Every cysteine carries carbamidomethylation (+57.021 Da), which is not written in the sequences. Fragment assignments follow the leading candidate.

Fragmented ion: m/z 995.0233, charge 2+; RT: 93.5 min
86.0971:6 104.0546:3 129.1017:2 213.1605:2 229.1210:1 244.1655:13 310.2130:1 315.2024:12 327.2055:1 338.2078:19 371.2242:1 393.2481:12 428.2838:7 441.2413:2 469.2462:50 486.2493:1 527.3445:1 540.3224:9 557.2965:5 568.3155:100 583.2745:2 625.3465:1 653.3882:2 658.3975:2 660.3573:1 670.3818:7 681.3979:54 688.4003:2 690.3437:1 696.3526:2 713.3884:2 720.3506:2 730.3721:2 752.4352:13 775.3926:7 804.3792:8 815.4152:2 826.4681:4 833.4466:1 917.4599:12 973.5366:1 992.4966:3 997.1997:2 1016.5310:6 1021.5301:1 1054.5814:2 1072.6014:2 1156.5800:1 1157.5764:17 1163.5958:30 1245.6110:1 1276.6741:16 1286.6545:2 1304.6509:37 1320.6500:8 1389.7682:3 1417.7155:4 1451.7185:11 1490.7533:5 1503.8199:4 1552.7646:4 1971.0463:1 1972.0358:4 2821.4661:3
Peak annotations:
690.3437,y(5)
804.3792,y(6)
917.4599,y(7)
1016.5310,y(8)
1163.5958,y(9)
1276.6741,y(10)
1389.7682,y(11)
1503.8199,y(12)
371.2242,b(3)
486.2493,b(4)
713.3884,b(6)
826.4681,b(7)
973.5366,b(8)
1072.6014,b(9)
730.3721,b(12)++
583.2745,b(5)-NH3
696.3526,b(6)-NH3
1054.5814,b(9)-H2O
86.0971,immonium L/I
Candidate peptides:
  EKLDNLIFVINCNLQR (likely)
  KELDNLIFVINCNLQR (unlikely)
The peaks leave doubt about the order of one residue pair.
Precursor neutral mass: 1988.032 Da

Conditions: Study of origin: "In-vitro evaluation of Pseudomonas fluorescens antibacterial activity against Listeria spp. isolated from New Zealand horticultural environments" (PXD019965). Taxonomy: Pseudomonas fluorescens. The enzyme used for digestion was trypsin. MS used: TripleTOF 6600.